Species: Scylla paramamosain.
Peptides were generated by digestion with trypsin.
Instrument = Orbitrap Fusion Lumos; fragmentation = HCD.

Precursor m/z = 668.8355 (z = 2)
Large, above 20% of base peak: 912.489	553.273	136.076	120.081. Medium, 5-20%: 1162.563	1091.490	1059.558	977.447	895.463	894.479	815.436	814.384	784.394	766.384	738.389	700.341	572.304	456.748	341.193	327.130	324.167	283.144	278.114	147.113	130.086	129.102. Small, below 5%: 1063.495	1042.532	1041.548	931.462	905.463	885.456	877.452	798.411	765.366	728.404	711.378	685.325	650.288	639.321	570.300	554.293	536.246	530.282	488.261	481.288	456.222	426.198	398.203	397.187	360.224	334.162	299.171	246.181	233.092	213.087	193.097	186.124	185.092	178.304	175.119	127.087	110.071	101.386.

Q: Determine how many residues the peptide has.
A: 12 residues in total.

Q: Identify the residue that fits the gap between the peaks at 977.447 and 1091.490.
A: The spacing of 114.043 matches asparagine (N), whose residue mass is 114.043.

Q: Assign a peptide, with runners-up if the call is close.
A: GGYFPSRPDNVK
Estimated probability: 99%

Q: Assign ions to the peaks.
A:
120.08  imm(F)
129.10  y1-H2O
130.09  y1-NH3
136.08  imm(Y)
147.11  y1
185.09  internal PS
213.09  internal PD
246.18  y2
278.11  b3
327.13  internal PDN
341.19  internal PSR
360.22  y3
426.20  internal PDNV
456.22  internal SRPD
456.75  y8++
488.26  internal FPSR
530.28  y9++
553.27  internal PSRPD
554.29  y5-H2O
572.30  y5
711.38  y6-NH3
728.40  y6
765.37  b7
798.41  y7-NH3
815.44  y7
894.48  y8-H2O
895.46  y8-NH3
912.49  y8
977.45  b9
1041.55  y9-H2O
1042.53  y9-NH3
1059.56  y9
1063.50  a10
1091.49  b10

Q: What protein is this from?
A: Tyrosinase copper-binding domain-containing protein (O3P69_015331, A0AAW0T4M2), residues 318 to 329 (not unique: other genes encoding it, 2).

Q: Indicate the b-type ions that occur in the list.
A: b3, b7, b9 and b10.